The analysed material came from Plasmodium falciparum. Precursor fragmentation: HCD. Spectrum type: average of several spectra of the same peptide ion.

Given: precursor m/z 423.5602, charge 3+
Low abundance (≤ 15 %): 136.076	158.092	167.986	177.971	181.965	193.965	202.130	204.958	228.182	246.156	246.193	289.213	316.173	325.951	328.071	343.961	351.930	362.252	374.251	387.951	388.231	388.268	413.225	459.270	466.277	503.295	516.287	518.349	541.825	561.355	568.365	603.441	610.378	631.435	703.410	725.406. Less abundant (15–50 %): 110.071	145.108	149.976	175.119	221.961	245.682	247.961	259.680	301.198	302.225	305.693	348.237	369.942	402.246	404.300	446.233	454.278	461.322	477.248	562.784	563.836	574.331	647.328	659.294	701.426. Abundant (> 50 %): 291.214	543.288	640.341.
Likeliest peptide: (+144.10)-GNPMDK(+144.10)YR [0.90]
PTMs: an iTRAQ 4-plex tag on the N-terminus and an iTRAQ 4-plex tag on K6; Molecular formula: C49[13C]6H89N15[15N]2O15S; Share of listed intensity explained: 18%
What each peak is: 145.108 [intact tag], 305.693 [y3++], 477.248 [y6++], 175.119 [y1+], 659.294 [b5+], 158.092 [y1-NH3+], 136.076 [imm(Y)], 202.130 [b1+], 413.225 [b3+], 610.378 [y3+], 316.173 [b2+], 725.406 [y4+]